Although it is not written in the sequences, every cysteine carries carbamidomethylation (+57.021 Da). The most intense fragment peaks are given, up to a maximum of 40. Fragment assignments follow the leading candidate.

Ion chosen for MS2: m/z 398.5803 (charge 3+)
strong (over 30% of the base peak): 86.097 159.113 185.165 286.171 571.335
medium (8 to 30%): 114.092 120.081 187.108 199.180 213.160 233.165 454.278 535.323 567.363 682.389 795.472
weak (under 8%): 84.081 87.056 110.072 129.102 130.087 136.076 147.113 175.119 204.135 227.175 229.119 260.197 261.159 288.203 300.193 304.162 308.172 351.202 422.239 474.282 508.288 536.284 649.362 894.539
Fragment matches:
y1 +K	147.113
y2 +L	260.197
y4 +GH	454.278
y5 +L	567.363
y6 +D	682.389
y7 +L	795.472
y8 +V	894.539
b2 +SV	187.108
b3 +L	300.193
y1-H2O	129.102
y1-NH3	130.087
a2	159.113
int VL-CO	185.165
int VL	213.160
int LD	229.119
int LGH	308.172
K-NH3 immonium	84.081
L/I immonium	86.097
H immonium	110.072
Peptide: SVLVLDLGHLK, 0.99
Modifications: none
Bond coverage: 8 of 10
Neutral mass: 1192.719 Da
Order not fixed by the main ion series: S1-V2, G8-H9

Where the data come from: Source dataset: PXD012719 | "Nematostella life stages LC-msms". Material from Nematostella vectensis was analysed. Digested with trypsin. Data were collected with HCD fragmentation on Q Exactive.